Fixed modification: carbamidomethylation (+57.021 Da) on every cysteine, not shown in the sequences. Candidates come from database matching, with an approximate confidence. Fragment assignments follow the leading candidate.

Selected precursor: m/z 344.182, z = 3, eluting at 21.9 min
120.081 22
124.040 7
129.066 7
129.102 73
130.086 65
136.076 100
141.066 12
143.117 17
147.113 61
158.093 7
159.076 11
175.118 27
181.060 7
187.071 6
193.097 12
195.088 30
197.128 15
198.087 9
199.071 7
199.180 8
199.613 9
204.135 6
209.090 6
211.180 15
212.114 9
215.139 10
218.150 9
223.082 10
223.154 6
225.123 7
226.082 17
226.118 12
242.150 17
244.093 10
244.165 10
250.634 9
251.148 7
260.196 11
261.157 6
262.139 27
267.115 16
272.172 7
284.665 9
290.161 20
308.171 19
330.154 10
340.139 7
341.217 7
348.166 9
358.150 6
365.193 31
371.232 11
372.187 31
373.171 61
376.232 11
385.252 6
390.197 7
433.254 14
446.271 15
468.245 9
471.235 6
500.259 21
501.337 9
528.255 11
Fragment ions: 136.076 -> immonium Y | 129.102 -> y(1)-18 | 130.086 -> y(1)-17 | 373.171 -> y(3)-17 | 147.113 -> y(1) | 365.193 -> b(4) | 372.187 -> y(3)-18 | 195.088 -> int HG | 262.139 -> y(2) | 500.259 -> a(5) | 290.161 -> b(3)-18 | 308.171 -> b(3) | 242.150 -> int LQ | 143.117 -> a(2) | 528.255 -> b(5) | 244.093 -> int QD | 390.197 -> y(3) | 251.148 -> int LH | 358.150 -> int HGY | 223.154 -> int LH-28 | 471.235 -> int LHGY
Matches:
* GLHGYLQDK (99%)
Modified residues: none; Chemical formula: C46H71N13O14; Monoisotopic mass: 1029.5243 Da; Intensity explained: 58%; Source protein: 7-cyano-7-deazaguanine synthase (queC, B4EU60); Residues: 210-218; Neutral mass: 1029.524 Da

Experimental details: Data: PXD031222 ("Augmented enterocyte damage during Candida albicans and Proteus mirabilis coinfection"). Species listed for the study: Candida albicans and Proteus mirabilis HI4320. The sample: strain: HI4320; medium: KBM cell culture medium; treatment: none (unconditioned medium); time: 5 h. Proteolysis was carried out with trypsin. The instrument was Q Exactive HF.